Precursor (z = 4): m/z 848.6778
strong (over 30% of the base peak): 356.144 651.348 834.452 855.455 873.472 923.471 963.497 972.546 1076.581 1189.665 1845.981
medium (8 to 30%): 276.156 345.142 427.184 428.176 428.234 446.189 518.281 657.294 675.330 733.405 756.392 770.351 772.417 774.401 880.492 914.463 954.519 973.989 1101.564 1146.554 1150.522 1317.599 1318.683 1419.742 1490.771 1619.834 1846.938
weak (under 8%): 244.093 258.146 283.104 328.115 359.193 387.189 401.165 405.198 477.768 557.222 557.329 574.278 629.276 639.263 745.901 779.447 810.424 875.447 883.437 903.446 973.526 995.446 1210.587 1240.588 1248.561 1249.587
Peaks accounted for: {"244.093": "DQ internal", "258.146": "y2-H2O", "276.156": "y2", "345.142": "ESQ internal", "356.144": "PEE internal", "359.193": "TKE internal", "387.189": "y3-H2O", "405.198": "y3", "427.184": "PEEA internal", "428.234": "b8-H2O^2+", "446.189": "ESQT internal", "477.768": "b9-H2O^2+", "518.281": "y4", "557.329": "b5", "651.348": "y11-NH3^2+", "733.405": "y6", "745.901": "y13^2+", "772.417": "b7", "810.424": "y14^2+", "834.452": "y7", "855.455": "b8-H2O", "873.472": "b8", "914.463": "y16-H2O^2+", "923.471": "y16^2+", "954.519": "b9-H2O", "963.497": "y8", "972.546": "b9", "973.989": "y17^2+", "1076.581": "y9", "1101.564": "b10", "1189.665": "y10", "1210.587": "y21^2+", "1419.742": "y12", "1490.771": "y13", "1619.834": "y14"}
Best hit: VVTKESQTVETDQTPEEATEIIETSKIEEK - almost certain, 99%
Mods: none; Elemental formula: C143H239N35O59; Error: +1.3 ppm; Backbone bonds with an ion: 18 of 29; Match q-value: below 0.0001; Stretches of unproven order: V1-E5, S6-Q7, T11-Q13, P15-E16, T19-E20, S25-K26, E29-K30

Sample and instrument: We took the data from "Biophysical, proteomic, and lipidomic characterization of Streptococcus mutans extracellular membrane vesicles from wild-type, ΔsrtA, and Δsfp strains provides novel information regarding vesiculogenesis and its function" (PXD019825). The sample was obtained from Streptococcus mutans serotype C. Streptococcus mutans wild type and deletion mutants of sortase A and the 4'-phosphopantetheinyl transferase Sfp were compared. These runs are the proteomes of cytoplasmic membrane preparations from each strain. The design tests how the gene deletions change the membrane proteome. The sample: material: cytoplasmic membrane; medium: Terleckyj defined medium; genotype: srtA deletion. The peptides come from proteins digested with trypsin. Mass spectrometer used: Q Exactive HF.